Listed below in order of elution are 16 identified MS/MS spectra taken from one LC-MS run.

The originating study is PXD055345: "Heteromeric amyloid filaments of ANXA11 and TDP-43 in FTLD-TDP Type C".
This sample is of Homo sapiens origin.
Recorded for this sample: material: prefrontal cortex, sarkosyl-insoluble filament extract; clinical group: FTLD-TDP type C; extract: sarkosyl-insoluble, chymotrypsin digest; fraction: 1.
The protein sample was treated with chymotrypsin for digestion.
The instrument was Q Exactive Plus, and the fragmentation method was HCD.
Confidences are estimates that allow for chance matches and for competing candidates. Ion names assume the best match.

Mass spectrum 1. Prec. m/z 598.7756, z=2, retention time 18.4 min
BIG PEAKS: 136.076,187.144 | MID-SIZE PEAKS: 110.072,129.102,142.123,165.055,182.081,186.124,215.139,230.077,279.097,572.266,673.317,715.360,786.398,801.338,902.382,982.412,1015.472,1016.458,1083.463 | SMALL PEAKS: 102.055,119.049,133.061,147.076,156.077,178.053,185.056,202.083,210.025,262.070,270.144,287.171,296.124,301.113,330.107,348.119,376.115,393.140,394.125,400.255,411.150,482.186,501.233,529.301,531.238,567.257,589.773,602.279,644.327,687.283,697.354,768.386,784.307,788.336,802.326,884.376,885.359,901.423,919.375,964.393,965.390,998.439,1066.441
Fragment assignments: 182.081 is y1; 296.124 is y2; 411.150 is y3; 482.186 is y4; 982.412 is y9; 1083.463 is y10; 215.139 is b2; 400.255 is b4; 529.301 is b5; 644.327 is b6; 715.360 is b7; 786.398 is b8; 901.423 is b9; 1015.472 is b10; 279.097 is y2-NH3; 393.140 is y3-H2O; 394.125 is y3-NH3; 964.393 is y9-H2O; 965.390 is y9-NH3; 1066.441 is y10-NH3; 697.354 is b7-H2O; 768.386 is b8-H2O; 998.439 is b10-NH3; 187.144 is a2; 589.773 is p-H2O++; 186.124 is int. GK; 202.083 is int. N[Deamidated]N-CO; 230.077 is int. N[Deamidated]N; 287.171 is int. TGK; 301.113 is int. AN[Deamidated]N; 102.055 is imm E; 136.076 is imm Y
Best hit: ITGKEDAAN[Deamidated]NY
Confidence in the match: 98%
Runners-up: none close
Monoisotopic mass: 1195.5357 Da; Share of listed intensity explained: 62%; Bonds covered: 9 of 10; Residues the ladder does not order: G3-K4

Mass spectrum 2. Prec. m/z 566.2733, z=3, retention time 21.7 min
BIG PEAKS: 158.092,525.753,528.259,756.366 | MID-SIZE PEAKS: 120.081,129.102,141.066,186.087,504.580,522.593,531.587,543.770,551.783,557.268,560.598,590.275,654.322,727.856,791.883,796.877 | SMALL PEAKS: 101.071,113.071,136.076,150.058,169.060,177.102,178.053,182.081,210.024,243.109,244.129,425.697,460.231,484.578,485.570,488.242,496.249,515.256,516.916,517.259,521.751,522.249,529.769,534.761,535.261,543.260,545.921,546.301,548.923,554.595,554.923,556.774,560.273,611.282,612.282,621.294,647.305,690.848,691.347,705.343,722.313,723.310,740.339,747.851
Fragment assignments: 150.058 is y1; 722.313 is y6; 525.753 is y9++; 590.275 is y10++; 654.322 is y11++; 727.856 is y12++; 485.570 is y12+++; 756.366 is y13++; 504.580 is y13+++; 791.883 is y14++; 528.259 is y14+++; 186.087 is b2; 243.109 is b3; 747.851 is y13-NH3++; 169.060 is b2-NH3; 158.092 is a2; 560.273 is p-H2O+++; 560.598 is p-NH3+++; 120.081 is imm F
Best hit: NAGFKETRASERAEM
Confidence in the match: 99%
Runners-up: none close
Monoisotopic mass: 1695.7999 Da; Share of listed intensity explained: 58%; Bonds covered: 8 of 14; Specificity: one end was not made by the enzyme; Residues the ladder does not order: T7-A9, S10-E14

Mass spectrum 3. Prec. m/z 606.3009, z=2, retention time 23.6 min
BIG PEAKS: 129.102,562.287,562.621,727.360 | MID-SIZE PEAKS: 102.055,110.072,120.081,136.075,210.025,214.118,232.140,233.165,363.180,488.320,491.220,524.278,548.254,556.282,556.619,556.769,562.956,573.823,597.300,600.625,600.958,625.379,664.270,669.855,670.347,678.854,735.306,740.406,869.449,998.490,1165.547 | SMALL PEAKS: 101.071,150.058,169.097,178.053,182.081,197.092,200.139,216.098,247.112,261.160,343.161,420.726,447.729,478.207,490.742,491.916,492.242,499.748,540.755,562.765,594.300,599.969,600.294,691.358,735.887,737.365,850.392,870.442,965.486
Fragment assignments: 488.320 is y4; 625.379 is y5; 740.406 is y6; 869.449 is y7; 998.490 is y8; 499.748 is y8++; 556.769 is y9++; 214.118 is b2; 343.161 is b3; 491.220 is b8++; 540.755 is b9++; 490.742 is y8-H2O++; 548.254 is y9-NH3++; 197.092 is b2-NH3; 597.300 is p-H2O++; 102.055 is imm E; 110.072 is imm H
Best hit: VNEEDHTRVI
Confidence in the match: 99%
Runners-up: none close
Monoisotopic mass: 1210.5942 Da; Share of listed intensity explained: 23%; Bonds covered: 8 of 9; Specificity: one end was not made by the enzyme; Residues the ladder does not order: T7-R8

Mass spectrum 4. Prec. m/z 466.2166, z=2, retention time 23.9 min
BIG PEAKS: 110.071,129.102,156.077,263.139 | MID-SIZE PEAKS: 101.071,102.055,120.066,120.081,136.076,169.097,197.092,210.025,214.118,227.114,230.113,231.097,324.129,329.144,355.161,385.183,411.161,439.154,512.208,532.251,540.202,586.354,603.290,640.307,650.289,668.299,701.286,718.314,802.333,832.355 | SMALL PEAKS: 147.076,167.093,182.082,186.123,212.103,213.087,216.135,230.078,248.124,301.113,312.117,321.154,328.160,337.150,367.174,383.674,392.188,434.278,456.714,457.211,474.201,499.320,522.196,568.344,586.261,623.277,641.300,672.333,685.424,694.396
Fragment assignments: 156.077 is y1; 227.114 is y2; 328.160 is y3; 385.183 is y4; 532.251 is y5; 603.290 is y6; 718.314 is y7; 832.355 is y8; 214.118 is b2; 329.144 is b3; 367.174 is y4-H2O; 197.092 is b2-NH3; 312.117 is b3-NH3; 586.261 is b6-H2O; 186.123 is a2; 457.211 is p-H2O++; 212.103 is int. GTA-H2O; 230.113 is int. GTA; 301.113 is int. NDA; 110.071 is imm H; 120.081 is imm F
Best hit: VNDAFGTAH
Confidence in the match: 99%
Runners-up: none close
Monoisotopic mass: 930.4195 Da; Share of listed intensity explained: 38%; Bonds covered: 8 of 8; Specificity: one end was not made by the enzyme; Residues the ladder does not order: none

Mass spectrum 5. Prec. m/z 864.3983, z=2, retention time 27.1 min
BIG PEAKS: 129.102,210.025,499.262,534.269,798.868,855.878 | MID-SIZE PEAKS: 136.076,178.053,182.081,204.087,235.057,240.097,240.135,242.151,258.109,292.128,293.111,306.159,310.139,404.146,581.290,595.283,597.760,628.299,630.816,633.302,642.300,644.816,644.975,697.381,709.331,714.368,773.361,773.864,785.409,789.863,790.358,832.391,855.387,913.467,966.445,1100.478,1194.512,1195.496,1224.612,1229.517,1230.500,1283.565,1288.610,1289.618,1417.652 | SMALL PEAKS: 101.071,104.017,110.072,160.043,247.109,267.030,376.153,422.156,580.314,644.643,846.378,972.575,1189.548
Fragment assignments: 182.081 is y1; 310.139 is y2; 714.368 is b6; 785.409 is b7; 913.467 is b8; 1189.548 is b10; 595.283 is b10++; 1288.610 is b11; 644.816 is b11++; 1417.652 is b12; 709.331 is b12++; 773.361 is b13++; 292.128 is y2-H2O; 293.111 is y2-NH3; 422.156 is y3-NH3; 240.135 is b2-NH3; 1224.612 is b11-CH4SO; 855.387 is p-NH3++; 376.153 is int. M[Oxidation]EV; 101.071 is imm Q; 136.076 is imm Y; 773.864 is b13++ iso1; 1289.618 is b11 iso1
Best hit: KQAKEEAQM[Oxidation]EVEQY picked at isotope +1
Confidence in the match: 99%
Runners-up: none close
Monoisotopic mass: 1725.7880 Da; Share of listed intensity explained: 30%; Bonds covered: 7 of 13; Residues the ladder does not order: K1-E6, M9-E10

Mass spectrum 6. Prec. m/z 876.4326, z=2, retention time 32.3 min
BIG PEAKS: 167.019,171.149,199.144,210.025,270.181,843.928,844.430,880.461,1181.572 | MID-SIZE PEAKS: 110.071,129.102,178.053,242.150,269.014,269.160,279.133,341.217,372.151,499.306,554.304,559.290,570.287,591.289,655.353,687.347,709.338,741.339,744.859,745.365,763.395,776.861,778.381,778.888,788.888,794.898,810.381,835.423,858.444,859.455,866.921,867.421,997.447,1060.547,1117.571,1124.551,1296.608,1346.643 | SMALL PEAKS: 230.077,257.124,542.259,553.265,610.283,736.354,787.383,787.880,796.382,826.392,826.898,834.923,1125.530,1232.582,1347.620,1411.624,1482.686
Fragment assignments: 269.160 is y2; 554.304 is y4; 655.353 is y5; 880.461 is y7; 1124.551 is y9; 1181.572 is y10; 591.289 is y10++; 1296.608 is y11; 741.339 is y13++; 776.861 is y14++; 826.392 is y15++; 199.144 is b2; 270.181 is b3; 341.217 is b4; 570.287 is b6; 1482.686 is b14; 810.381 is b15++; 1060.547 is y9-CH4SO; 1117.571 is y10-CH4SO; 559.290 is y10-CH4SO++; 1346.643 is y12-CH4SO; 744.859 is y14-CH4SO++; 553.265 is b6-NH3; 610.283 is b7-NH3; 171.149 is a2; 843.928 is p-CH4SO++; 866.921 is p-H2O++; 867.421 is p-NH3++; 242.150 is int. VAA; 257.124 is int. AAN; 372.151 is int. AAND; 110.071 is imm H; 745.365 is y14-CH4SO++ iso1; 826.898 is y15++ iso1; 844.430 is p-CH4SO++ iso1
Best hit: VVAANDGPM[Oxidation]PQTREHL picked at isotope +1
Confidence in the match: 99%
Runners-up: none close
Monoisotopic mass: 1749.8468 Da; Share of listed intensity explained: 66%; Bonds covered: 12 of 15; Residues the ladder does not order: P8-M9, P10-Q11, R13-E14

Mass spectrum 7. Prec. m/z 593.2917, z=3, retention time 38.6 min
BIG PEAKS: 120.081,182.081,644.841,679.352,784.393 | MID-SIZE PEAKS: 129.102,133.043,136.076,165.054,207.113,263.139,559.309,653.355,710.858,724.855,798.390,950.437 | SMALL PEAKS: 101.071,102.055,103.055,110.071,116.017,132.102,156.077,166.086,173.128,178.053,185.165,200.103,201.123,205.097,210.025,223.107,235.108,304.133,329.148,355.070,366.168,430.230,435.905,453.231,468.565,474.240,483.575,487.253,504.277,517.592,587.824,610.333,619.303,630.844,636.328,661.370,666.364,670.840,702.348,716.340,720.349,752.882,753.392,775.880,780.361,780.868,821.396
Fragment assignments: 182.081 is y1; 329.148 is y2; 559.309 is b9++; 587.824 is b10++; 644.841 is b11++; 724.855 is b12++; 798.390 is b13++; 636.328 is b11-NH3++; 716.340 is b12-NH3++; 223.107 is a2; 120.081 is imm F; 133.043 is imm C(cam); 136.076 is imm Y
Best hit: SYIRKTRPDGNC[Carbamidomethyl]FY picked at isotope +1
Confidence in the match: 90%
Runners-up: none close
Monoisotopic mass: 1775.8413 Da; Share of listed intensity explained: 40%; Bonds covered: 5 of 13; Residues the ladder does not order: S1-D9

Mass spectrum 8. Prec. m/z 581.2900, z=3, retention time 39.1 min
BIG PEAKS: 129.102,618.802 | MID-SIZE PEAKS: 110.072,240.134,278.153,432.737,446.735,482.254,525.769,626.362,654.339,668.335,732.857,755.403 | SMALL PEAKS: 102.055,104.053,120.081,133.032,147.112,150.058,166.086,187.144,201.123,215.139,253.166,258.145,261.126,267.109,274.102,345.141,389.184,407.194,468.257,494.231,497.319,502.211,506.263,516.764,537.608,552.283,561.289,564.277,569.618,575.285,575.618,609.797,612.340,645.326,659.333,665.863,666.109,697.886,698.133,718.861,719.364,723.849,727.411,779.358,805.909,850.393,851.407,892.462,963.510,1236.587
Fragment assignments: 150.058 is y1; 278.153 is y2; 407.194 is y3; 506.263 is y4; 779.358 is y7; 850.393 is y8; 494.231 is y9++; 497.319 is b4; 626.362 is b5; 755.403 is b6; 892.462 is b7; 446.735 is b7++; 482.254 is b8++; 525.769 is b9++; 561.289 is b10++; 1236.587 is b11; 618.802 is b11++; 668.335 is b12++; 732.857 is b13++; 261.126 is y2-NH3; 389.184 is y3-H2O; 253.166 is b2-NH3; 516.764 is b9-H2O++; 552.283 is b10-H2O++; 609.797 is b11-H2O++; 659.333 is b12-H2O++; 723.849 is b13-H2O++; 727.411 is a6; 575.285 is p-H2O+++; 575.618 is p-NH3+++; 240.134 is int. EK-H2O; 258.145 is int. EK; 267.109 is int. EH; 274.102 is int. SAD; 345.141 is int. ASAD; 102.055 is imm E; 104.053 is imm M; 110.072 is imm H
Best hit: IRNIEEHASADVEKM
Confidence in the match: 99%
Runners-up: none close
Monoisotopic mass: 1740.8465 Da; Share of listed intensity explained: 69%; Bonds covered: 11 of 14; Specificity: one end was not made by the enzyme; Residues the ladder does not order: I1-I4

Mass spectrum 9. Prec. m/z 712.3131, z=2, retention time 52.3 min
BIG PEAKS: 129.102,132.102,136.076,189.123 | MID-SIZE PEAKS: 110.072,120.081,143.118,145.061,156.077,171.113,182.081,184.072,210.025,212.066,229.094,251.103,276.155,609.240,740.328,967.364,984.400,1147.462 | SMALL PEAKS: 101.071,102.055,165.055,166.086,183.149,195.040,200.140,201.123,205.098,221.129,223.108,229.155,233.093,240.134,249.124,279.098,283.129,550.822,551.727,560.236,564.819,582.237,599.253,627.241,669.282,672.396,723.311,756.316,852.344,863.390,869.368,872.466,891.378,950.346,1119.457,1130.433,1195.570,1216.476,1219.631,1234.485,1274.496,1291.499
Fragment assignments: 132.102 is y1; 189.123 is y2; 276.155 is y3; 229.094 is b2; 627.241 is b6; 740.328 is b7; 869.368 is b8; 984.400 is b9; 1147.462 is b10; 1234.485 is b11; 1291.499 is b12; 171.113 is y2-H2O; 212.066 is b2-NH3; 609.240 is b6-H2O; 723.311 is b7-NH3; 852.344 is b8-NH3; 967.364 is b9-NH3; 1130.433 is b10-NH3; 1216.476 is b11-H2O; 1274.496 is b12-NH3; 599.253 is a6; 145.061 is int. SG; 223.108 is int. YS-CO; 233.093 is int. YS-H2O; 251.103 is int. YS; 279.098 is int. DY; 102.055 is imm E; 110.072 is imm H; 136.076 is imm Y
Best hit: NNSSSHLEDYSGL picked at isotope +1
Confidence in the match: 99%
Runners-up: none close
Monoisotopic mass: 1421.6059 Da; Share of listed intensity explained: 56%; Bonds covered: 8 of 12; Residues the ladder does not order: S3-H6

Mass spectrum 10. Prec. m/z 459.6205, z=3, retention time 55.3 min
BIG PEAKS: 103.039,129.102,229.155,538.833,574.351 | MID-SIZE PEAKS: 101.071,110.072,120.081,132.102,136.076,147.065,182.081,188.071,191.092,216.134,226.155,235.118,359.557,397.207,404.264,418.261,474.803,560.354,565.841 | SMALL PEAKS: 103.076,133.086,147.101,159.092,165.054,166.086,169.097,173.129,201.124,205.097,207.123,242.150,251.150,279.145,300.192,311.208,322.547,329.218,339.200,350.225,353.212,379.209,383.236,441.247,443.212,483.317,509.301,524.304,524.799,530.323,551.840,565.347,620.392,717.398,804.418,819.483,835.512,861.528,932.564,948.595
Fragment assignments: 132.102 is y1; 229.155 is y2; 300.192 is y3; 216.134 is b2; 329.218 is b3; 835.512 is b7; 418.261 is b7++; 948.595 is b8; 474.803 is b8++; 538.833 is b9++; 574.351 is b10++; 524.304 is y5-NH3; 311.208 is b3-H2O; 530.323 is b9-NH3++; 565.347 is b10-H2O++; 565.841 is b10-NH3++; 379.209 is int. LQH; 101.071 is imm Q; 110.072 is imm H
Best hit: SKLKLQHIQAPL picked at isotope +1
Confidence in the match: 99%
Runners-up: none close
Monoisotopic mass: 1374.8347 Da; Share of listed intensity explained: 40%; Bonds covered: 7 of 11; Residues the ladder does not order: S1-K2, K4-H7

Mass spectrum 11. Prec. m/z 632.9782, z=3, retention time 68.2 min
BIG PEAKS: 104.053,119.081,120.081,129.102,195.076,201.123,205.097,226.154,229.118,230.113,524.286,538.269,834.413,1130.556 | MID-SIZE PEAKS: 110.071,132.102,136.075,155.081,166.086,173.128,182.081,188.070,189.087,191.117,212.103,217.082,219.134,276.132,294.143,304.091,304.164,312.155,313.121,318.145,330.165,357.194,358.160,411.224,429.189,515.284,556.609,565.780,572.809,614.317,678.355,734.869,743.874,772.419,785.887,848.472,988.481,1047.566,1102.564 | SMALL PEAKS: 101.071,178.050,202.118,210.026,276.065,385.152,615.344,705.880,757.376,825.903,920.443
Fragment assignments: 182.081 is y1; 313.121 is y2; 538.269 is y4; 757.376 is y13++; 785.887 is y14++; 834.413 is y15++; 556.609 is y15+++; 230.113 is b2; 1102.564 is b10; 825.903 is y15-NH3++; 212.103 is b2-H2O; 202.118 is a2; 318.145 is int. PGY; 357.194 is int. PKM; 101.071 is imm Q; 104.053 is imm M; 136.075 is imm Y
Best hit: TQPGYANTLRDAAPKMY
Confidence in the match: 90%
Runners-up: none close
Monoisotopic mass: 1895.9200 Da; Share of listed intensity explained: 26%; Bonds covered: 7 of 16; Specificity: one end was not made by the enzyme; Residues the ladder does not order: T1-Q2, Y5-R10, D11-A13, P14-K15

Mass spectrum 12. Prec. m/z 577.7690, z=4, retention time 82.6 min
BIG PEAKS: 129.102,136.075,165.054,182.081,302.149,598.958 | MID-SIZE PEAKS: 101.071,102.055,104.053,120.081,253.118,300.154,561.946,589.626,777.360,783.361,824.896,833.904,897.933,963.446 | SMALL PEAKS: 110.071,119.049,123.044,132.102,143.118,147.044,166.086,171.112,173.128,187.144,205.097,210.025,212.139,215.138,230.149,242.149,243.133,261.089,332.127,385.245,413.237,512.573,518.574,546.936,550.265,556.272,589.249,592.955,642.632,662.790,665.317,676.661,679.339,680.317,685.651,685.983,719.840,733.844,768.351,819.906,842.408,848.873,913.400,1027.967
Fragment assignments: 182.081 is y1; 253.118 is y2; 230.149 is b2; 589.249 is b5; 665.317 is b11++; 733.844 is b12++; 777.360 is b13++; 518.574 is b13+++; 833.904 is b14++; 556.272 is b14+++; 897.933 is b15++; 598.958 is b15+++; 963.446 is b16++; 642.632 is b16+++; 1027.967 is b17++; 685.651 is b17+++; 212.139 is b2-H2O; 768.351 is b13-H2O++; 824.896 is b14-H2O++; 215.138 is int. LE-CO; 242.149 is int. LQ; 243.133 is int. LE; 261.089 is int. ME; 332.127 is int. MEA; 101.071 is imm Q; 102.055 is imm E; 104.053 is imm M; 110.071 is imm H; 136.075 is imm Y; 685.983 is b17+++ iso1
Best hit: TKDEDVQRDLEHSLQMEAY picked at isotope +1
Confidence in the match: 99%
Runners-up: none close
Monoisotopic mass: 2306.0485 Da; Share of listed intensity explained: 55%; Bonds covered: 10 of 18; Residues the ladder does not order: T1-K2, D3-D5, V6-E11

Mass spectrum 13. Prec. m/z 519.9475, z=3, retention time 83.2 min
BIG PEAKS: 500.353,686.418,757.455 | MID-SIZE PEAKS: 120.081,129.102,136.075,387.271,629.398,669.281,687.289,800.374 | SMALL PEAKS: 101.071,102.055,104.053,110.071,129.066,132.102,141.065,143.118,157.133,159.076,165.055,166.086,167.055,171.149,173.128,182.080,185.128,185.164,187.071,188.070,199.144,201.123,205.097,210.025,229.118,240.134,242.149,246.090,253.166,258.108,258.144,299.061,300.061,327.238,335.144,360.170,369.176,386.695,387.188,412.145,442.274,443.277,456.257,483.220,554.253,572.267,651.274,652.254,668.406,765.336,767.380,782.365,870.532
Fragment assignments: 132.102 is y1; 387.271 is y3; 500.353 is y4; 629.398 is y5; 686.418 is y6; 757.455 is y7; 870.532 is y8; 258.144 is b2; 387.188 is b3; 572.267 is b5; 687.289 is b6; 800.374 is b7; 668.406 is y6-H2O; 240.134 is b2-H2O; 369.176 is b3-H2O; 483.220 is b4-H2O; 554.253 is b5-H2O; 669.281 is b6-H2O; 335.144 is b6-H2O++; 782.365 is b7-H2O; 102.055 is a1; 101.071 is int. AG-CO; 129.066 is int. AG; 157.133 is int. LA-CO; 159.076 is int. AD-CO; 185.128 is int. LA; 187.071 is int. AD; 201.123 is int. DL-CO; 229.118 is int. DL; 242.149 is int. LAG; 258.108 is int. AGE; 456.257 is int. GELR
Best hit: EKENADLAGELRVL picked at isotope +1
Confidence in the match: 99%
Runners-up: none close
Monoisotopic mass: 1555.8206 Da; Share of listed intensity explained: 68%; Bonds covered: 10 of 13; Residues the ladder does not order: E1-K2, N4-A5, R12-V13

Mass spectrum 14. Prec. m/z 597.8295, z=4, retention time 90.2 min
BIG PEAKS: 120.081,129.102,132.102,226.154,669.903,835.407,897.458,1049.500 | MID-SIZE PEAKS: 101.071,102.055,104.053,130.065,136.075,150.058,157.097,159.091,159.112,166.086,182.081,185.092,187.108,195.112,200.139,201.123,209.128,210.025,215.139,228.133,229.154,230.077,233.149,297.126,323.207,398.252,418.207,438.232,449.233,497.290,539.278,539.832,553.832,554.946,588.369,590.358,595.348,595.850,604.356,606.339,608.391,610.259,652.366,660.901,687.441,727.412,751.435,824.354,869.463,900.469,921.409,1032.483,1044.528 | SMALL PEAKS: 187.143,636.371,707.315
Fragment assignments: 132.102 is y1; 233.149 is y2; 588.369 is y5; 687.441 is y6; 669.903 is y12++; 727.412 is y13++; 226.154 is b2; 323.207 is b3; 606.339 is b5; 835.407 is b7; 418.207 is b7++; 1049.500 is b9; 900.469 is b16++; 215.139 is y2-H2O; 660.901 is y12-H2O++; 209.128 is b2-NH3; 1032.483 is b9-NH3; 438.232 is int. DPPK; 539.278 is int. PPKDT; 610.259 is int. PPWND; 652.366 is int. PPKDTI; 707.315 is int. PPPWND; 159.091 is imm W
Best hit: KPPPWNDVDPPKDTIVKNITL picked at isotope +1
Confidence in the match: 99%
Runners-up: none close
Monoisotopic mass: 2386.2896 Da; Share of listed intensity explained: 42%; Bonds covered: 10 of 20; Residues the ladder does not order: K1-P2, P4-W5, N6-D7, P10-I15, K17-I19

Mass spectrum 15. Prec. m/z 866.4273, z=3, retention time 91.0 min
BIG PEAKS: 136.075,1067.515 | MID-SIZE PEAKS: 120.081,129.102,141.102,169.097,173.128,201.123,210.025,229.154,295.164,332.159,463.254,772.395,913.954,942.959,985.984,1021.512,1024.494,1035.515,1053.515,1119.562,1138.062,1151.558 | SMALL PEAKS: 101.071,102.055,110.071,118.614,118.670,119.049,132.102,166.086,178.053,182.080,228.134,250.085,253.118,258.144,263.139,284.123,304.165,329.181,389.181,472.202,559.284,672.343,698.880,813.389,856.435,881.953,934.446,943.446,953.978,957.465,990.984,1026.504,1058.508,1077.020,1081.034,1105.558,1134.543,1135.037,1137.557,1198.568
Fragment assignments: 132.102 is y1; 295.164 is y2; 463.254 is y4; 698.880 is b13++; 772.395 is b14++; 856.435 is b16++; 913.954 is b17++; 957.465 is b18++; 985.984 is b19++; 1067.515 is b20++; 1151.558 is b22++; 1058.508 is b20-H2O++; 141.102 is int. PA-CO; 169.097 is int. PA; 173.128 is int. IS-CO; 201.123 is int. IS; 258.144 is int. ISG; 284.123 is int. PAD; 332.159 is int. YPA; 389.181 is int. GYPA; 102.055 is imm E; 136.075 is imm Y
Best hit: AEALREISGRLAEM[Oxidation]PADSGYPAYL picked at isotope +1
Confidence in the match: 90%
Runners-up: none close
Monoisotopic mass: 2595.2639 Da; Share of listed intensity explained: 58%; Bonds covered: 9 of 23; Residues the ladder does not order: A1-E13, P15-A16, P21-A22

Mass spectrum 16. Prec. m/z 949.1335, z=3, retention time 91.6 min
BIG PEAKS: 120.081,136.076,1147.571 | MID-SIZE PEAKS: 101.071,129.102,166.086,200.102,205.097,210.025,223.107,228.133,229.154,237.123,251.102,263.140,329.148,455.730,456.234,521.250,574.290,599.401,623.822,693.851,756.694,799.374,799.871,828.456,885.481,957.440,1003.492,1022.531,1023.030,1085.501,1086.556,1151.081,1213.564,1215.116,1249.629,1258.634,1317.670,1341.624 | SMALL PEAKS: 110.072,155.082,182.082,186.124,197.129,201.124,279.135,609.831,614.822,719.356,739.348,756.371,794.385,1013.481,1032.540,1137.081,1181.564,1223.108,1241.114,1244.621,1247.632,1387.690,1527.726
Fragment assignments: 166.086 is y1; 329.148 is y2; 957.440 is y7; 1085.501 is y8; 1213.564 is y9; 1341.624 is y10; 1527.726 is y12; 799.871 is y13++; 828.456 is b8; 885.481 is b9; 1032.540 is b10; 1147.571 is b11; 574.290 is b11++; 623.822 is b12++; 1317.670 is b13; 1022.531 is b19++; 1086.556 is b20++; 1151.081 is b21++; 1215.116 is b22++; 1258.634 is b23++; 614.822 is b12-H2O++; 1387.690 is b14-NH3; 693.851 is b14-H2O++; 1249.629 is b23-H2O++; 201.124 is int. SL; 205.097 is int. GF; 223.107 is int. SY-CO; 228.133 is int. VQ; 251.102 is int. SY; 101.071 is imm Q; 120.081 is imm F; 136.076 is imm Y; 1023.030 is b19++ iso1
Best hit: ARIATSLDGFDVASVQQQRQEQSYF picked at isotope +1
Confidence in the match: 99%
Runners-up: none close
Monoisotopic mass: 2843.3838 Da; Share of listed intensity explained: 68%; Bonds covered: 16 of 24; Residues the ladder does not order: A1-D8, S14-V15